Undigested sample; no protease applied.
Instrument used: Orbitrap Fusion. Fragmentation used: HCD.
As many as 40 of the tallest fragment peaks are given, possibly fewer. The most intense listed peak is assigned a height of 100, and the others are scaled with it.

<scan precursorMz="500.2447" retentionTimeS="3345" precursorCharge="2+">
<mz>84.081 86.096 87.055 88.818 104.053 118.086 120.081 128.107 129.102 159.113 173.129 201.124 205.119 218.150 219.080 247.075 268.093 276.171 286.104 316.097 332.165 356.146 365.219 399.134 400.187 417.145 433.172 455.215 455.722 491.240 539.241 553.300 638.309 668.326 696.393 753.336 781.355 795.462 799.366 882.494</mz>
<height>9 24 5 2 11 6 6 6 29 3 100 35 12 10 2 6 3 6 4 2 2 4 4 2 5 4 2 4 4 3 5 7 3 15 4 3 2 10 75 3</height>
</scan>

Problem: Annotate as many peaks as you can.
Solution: {"a2": 173.129, "y7": 799.366, "b2": 201.124, "imm. L/I": 86.096, "y6": 668.326, "imm. M": 104.053, "y2": 218.150, "imm. K-NH3": 84.081, "y5": 553.300, "internal-FK": 276.171, "imm. F": 120.081, "internal-MD": 247.075, "y7^2+": 400.187, "b8^2+": 455.722, "y3": 365.219, "parent-H2O^2+": 491.240, "b3": 332.165, "internal-MD-CO": 219.080, "y7-H2O": 781.355}

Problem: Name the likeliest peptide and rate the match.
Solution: SIMDSTFKA - 99%

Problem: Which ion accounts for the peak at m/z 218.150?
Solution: The identity of the m/z 218.150 peak is y2: the last 2 residues (KA), charge 1+.

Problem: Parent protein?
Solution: Ataxin-7-like protein 1 (ATXN7L1, Q9ULK2), residues 592 to 600.

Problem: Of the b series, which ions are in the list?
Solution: b2, b3 and b8.

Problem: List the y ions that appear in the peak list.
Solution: y2, y3, y5, y6 and y7.